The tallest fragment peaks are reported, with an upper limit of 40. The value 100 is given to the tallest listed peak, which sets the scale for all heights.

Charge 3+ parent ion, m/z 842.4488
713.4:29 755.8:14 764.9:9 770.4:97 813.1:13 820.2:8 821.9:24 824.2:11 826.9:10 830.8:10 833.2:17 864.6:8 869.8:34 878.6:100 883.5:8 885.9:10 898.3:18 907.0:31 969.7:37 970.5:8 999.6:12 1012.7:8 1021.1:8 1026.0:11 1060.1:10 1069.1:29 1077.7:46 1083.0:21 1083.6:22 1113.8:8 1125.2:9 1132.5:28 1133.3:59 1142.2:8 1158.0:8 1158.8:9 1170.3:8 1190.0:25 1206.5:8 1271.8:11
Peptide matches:
#1 GNAEPIETFKQALENIGPQVEIK (probable)
Formula: C112H181N29O37
Theoretical neutral mass: 2524.3173 Da
Intensity explained: 54%
Order taken from the database: G1-A3, P5-E14, P18-I22
Peak annotations:
mz,ion
713.4,y6
764.9,b14^2
770.4,y7
813.1,b15-18^2
821.9,b15^2
878.6,b16^2
883.5,y8
907.0,b17^2
1060.1,b20-18^2
1077.7,y19^2
1133.3,b21^2 or y20-18^2
1142.2,y20^2
1190.0,b22^2

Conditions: Organisms in this study: Bathymodiolus thermophilus and Bathymodiolus azoricus. Conditions of this sample: material: gill tissue. Enzyme: trypsin. The fragment scans are low resolution (about ±0.5 m/z).